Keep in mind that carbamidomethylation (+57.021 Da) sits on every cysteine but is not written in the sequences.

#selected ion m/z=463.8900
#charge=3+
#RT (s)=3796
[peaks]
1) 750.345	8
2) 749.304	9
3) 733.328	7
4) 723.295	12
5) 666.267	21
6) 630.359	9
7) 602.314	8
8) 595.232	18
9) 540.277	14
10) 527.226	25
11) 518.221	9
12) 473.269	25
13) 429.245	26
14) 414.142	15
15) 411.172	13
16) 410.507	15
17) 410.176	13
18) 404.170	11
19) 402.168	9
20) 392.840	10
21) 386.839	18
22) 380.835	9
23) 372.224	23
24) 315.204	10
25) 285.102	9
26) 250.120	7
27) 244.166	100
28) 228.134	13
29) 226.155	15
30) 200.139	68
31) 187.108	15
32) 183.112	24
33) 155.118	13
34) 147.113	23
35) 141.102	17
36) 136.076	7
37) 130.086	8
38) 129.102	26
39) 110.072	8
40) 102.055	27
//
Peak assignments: 147.113 y(1) +K; 750.345 y(7); 285.102 b(2) +M(+15.99)H; 414.142 b(3) +E; 527.226 b(4) +L; 129.102 y(1)-H2O; 130.086 y(1)-NH3; 187.108 y(2)-NH3; 733.328 y(7)-NH3; 102.055 immonium E; 110.072 immonium H
Assignment: M(+15.99)HELIGNNNFGK
P(correct): 0.90
Modified residues: oxidation on M1
Formula: C59H92N18O19S
Calculated monoisotopic mass: 1388.6507 Da
Precursor mass error: -1.8 ppm
Matched intensity: 24%
Cleavages seen: 5 of 11
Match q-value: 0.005
From protein: Large ribosomal subunit protein mL49 (IMG2, P25642)
Residues: 52-63
Protein's organism: Saccharomyces cerevisiae
Residues the ladder does not order: M1-H2, G6-G11

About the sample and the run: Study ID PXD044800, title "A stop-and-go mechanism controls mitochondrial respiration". The sample is from Saccharomyces cerevisiae. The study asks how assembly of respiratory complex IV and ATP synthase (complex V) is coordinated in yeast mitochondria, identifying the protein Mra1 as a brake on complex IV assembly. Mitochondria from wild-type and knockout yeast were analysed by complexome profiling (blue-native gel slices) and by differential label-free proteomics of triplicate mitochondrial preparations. Sample conditions: material: mitochondria. Digestion protease: trypsin. Source instrument: Orbitrap Exploris 480.